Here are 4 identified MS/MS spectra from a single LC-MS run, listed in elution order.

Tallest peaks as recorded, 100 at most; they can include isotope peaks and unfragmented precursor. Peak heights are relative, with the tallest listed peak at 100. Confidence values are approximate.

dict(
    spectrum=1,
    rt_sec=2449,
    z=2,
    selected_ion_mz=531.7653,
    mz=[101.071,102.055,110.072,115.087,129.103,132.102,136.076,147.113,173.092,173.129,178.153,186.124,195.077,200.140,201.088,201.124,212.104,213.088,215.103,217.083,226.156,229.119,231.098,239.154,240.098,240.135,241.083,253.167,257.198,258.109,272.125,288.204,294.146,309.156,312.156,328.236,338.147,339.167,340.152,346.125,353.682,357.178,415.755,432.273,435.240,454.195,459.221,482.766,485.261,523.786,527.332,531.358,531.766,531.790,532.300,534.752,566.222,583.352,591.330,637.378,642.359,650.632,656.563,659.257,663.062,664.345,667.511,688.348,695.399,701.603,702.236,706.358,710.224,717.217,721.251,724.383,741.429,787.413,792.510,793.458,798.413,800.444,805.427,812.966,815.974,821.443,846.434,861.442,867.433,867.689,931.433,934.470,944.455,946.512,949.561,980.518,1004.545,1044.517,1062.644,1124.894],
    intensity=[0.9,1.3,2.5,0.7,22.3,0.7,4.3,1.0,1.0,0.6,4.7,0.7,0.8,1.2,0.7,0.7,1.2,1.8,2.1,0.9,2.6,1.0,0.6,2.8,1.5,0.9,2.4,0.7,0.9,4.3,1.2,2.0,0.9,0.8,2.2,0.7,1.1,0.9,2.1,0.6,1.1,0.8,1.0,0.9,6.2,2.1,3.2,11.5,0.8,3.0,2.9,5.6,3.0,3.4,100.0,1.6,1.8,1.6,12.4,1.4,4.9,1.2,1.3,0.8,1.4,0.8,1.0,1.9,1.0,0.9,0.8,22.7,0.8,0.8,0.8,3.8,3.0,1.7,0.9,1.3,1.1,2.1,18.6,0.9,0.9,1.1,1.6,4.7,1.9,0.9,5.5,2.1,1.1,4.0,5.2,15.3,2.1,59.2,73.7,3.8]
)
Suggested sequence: QEVDGVM[+15.9949]RI
Assignment confidence: almost certain
Elemental formula: C43H75N13O16S | Calculated monoisotopic mass: 1061.5175 Da | Share of listed intensity explained: 22% | Source protein: Voltage-dependent calcium channel subunit alpha-2/delta-2 (CACNA2D2, Q9NY47)
Labelled peaks:
y6 706.358
y7 805.427
y5 591.330
y3 435.240
b8 931.433
y6-CH4SO 642.359
b2 258.109
y8-NH3^2 459.221
y7-CH4SO 741.429
p^2 531.766
y5-CH4SO 527.332
b2-NH3 241.083
b4-H2O 454.195
b3-NH3 340.152
y8 934.470
y2 288.204
y6-H2O 688.348
b8-CH4SO 867.433
y7-H2O 787.413
b2-H2O 240.098
Imm-E 102.055
int VDG 272.125
y6^2 353.682
b3-H2O 339.167
a1 101.071
b3 357.178
y1 132.102

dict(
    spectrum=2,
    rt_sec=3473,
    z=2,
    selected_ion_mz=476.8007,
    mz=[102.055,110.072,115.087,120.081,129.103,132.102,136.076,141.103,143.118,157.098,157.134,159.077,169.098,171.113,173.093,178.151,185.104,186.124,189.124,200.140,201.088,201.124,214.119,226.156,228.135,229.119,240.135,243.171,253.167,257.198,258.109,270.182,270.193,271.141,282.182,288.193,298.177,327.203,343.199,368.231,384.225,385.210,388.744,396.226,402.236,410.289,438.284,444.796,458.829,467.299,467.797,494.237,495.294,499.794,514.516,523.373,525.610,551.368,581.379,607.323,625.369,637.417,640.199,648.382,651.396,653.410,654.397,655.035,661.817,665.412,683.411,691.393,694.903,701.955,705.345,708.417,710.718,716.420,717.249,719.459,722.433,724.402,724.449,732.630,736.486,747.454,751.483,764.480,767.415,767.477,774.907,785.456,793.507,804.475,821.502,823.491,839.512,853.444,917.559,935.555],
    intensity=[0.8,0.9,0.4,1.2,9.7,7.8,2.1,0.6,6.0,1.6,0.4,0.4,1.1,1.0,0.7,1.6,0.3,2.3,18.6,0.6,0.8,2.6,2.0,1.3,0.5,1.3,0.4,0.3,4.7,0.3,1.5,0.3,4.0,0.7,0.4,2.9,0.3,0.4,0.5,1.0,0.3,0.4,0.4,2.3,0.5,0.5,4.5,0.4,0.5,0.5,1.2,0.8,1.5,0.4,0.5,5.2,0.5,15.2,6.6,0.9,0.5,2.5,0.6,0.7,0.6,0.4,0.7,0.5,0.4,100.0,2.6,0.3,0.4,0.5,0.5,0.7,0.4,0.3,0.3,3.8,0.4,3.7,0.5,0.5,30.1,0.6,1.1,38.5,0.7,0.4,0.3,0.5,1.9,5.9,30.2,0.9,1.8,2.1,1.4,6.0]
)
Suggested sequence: IRPAINVGL
Assignment confidence: almost certain
Elemental formula: C43H77N13O11 | Calculated monoisotopic mass: 951.5866 Da | Share of listed intensity explained: 82% | Source protein: ATP synthase F(1) complex subunit alpha, mitochondrial (ATP5F1A, P25705)
Labelled peaks:
b6 665.412
b7 764.480
b8 821.502
a7 736.486
y2 189.124
b5 551.368
int VG-CO 129.103
y1 132.102
b8-NH3 804.475
a5 523.373
b2-NH3 253.167
b4 438.284
b2 270.193
y3 288.193
y7 683.411
a6 637.417
int PAIN 396.226
int NV-CO 186.124
int NV 214.119
a8 793.507
y8 839.512
int VG 157.098
int PAINV 495.294
p-H2O^2 467.797
int PA 169.098
y2-H2O 171.113
b6-NH3 648.382
int NVG 271.141
b7-NH3 747.454
int PA-CO 141.103
int IN-CO 200.140
int IN 228.135
a4 410.289
y4 402.236
int PAI 282.182
int INV 327.203
y4-NH3 385.210
y3-H2O 270.182
y4-H2O 384.225

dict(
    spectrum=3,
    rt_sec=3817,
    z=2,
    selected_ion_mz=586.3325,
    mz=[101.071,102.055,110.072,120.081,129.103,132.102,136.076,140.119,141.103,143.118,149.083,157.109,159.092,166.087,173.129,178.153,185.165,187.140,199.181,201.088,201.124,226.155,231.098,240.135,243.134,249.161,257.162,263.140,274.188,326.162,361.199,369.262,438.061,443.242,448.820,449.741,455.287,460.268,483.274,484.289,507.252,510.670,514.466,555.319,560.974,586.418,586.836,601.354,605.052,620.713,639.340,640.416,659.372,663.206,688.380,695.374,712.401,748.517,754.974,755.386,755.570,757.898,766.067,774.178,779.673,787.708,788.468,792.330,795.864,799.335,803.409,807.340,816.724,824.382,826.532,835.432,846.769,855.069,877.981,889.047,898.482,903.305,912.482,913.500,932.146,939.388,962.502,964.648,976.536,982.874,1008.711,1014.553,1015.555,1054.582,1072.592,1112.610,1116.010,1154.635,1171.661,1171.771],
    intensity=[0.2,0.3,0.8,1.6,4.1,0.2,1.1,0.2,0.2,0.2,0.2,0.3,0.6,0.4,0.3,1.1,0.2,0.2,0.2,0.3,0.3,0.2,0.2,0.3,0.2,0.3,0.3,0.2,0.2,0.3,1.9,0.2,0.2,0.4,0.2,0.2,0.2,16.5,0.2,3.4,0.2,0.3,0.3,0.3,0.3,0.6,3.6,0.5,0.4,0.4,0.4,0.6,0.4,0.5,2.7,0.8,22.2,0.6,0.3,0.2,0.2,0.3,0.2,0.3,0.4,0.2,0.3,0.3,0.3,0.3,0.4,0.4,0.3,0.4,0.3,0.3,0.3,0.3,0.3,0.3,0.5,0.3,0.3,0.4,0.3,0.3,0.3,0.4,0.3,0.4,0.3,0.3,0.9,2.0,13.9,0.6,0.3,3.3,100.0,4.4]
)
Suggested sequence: RLVDLDWRV
Assignment confidence: highly likely
Elemental formula: C53H86N16O14 | Calculated monoisotopic mass: 1170.6509 Da | Share of listed intensity explained: 72% | Source protein: COMM domain-containing protein 9 (COMMD9, Q9P000)
Labelled peaks:
p 1171.661
b6 712.401
y3 460.268
b4 484.289
y5 688.380
b8 1054.582
y8 1015.555
b6-NH3 695.374
Imm-W 159.092
b7 898.482
y3-NH3 443.242
y6 803.409
y2-NH3 257.162
b3 369.262
y2 274.188
b7^2 449.741

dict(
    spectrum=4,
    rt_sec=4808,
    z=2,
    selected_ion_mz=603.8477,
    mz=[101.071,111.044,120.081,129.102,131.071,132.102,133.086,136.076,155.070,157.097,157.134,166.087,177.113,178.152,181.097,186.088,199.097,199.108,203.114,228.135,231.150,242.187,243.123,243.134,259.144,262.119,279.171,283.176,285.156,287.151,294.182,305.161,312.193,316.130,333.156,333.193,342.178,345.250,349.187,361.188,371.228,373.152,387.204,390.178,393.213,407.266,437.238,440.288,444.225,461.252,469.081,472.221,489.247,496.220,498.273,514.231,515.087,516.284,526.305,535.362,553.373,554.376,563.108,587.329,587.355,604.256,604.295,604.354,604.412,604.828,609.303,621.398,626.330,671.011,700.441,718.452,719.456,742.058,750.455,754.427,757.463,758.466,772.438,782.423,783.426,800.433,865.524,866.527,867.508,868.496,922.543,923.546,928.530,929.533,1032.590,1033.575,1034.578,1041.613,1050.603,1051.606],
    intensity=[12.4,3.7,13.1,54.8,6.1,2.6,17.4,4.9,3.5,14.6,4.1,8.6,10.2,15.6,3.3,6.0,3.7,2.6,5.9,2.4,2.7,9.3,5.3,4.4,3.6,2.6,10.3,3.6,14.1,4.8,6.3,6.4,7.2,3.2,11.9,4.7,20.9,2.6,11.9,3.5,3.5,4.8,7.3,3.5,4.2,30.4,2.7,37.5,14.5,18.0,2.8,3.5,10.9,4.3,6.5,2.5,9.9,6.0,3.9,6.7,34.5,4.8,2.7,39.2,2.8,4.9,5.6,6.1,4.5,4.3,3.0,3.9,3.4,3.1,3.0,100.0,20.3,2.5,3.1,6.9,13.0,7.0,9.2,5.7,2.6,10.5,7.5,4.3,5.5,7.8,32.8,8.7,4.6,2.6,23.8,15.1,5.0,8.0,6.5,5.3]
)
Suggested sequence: GVQGFPTIKIF
Assignment confidence: almost certain
Elemental formula: C59H91N13O14 | Calculated monoisotopic mass: 1205.6808 Da | Share of listed intensity explained: 64% | Source protein: Protein disulfide-isomerase A6 (PDIA6, Q15084)
Labelled peaks:
y6 718.452
a2 129.102
int PTIK 440.288
int PTIKI 553.373
y8 922.543
y3 407.266
y9-H2O 1032.590
b4 342.178
y6 M+1 719.456
a5 461.252
y9-NH3 1033.575
b2 157.097
b3 285.156
Imm-F 120.081
Imm-Q 101.071
int QGF 333.156
b5 489.247
b8 800.433
y2 279.171
int IK 242.187
a8 772.438
y8 M+1 923.546
y1 166.087
b10 1041.613
y7 865.524
int PTI 312.193
y9 1050.603
int PTI-H2O 294.182
int QG 186.088
b8-H2O 782.423
y9 M+1 1051.606
y9-NH3 M+1 1034.578
int PTIKI M+1 554.376
b9 928.530
y7 M+1 866.527
y5 621.398
b5-NH3 472.221
int PT-H2O 181.097
y6-H2O 700.441
int PT 199.108
b9 M+1 929.533
b8-H2O M+1 783.426
int VQ 228.135

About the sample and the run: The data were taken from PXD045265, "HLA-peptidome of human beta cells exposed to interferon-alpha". The material is from Homo sapiens. Experimental condition: strain: ECN90 beta-cell line; material: pancreatic beta cells; treatment: interferon-alpha; fraction: even HPLC fractions pool. The experiment did not involve protease digestion of the sample. Run on Q Exactive HF.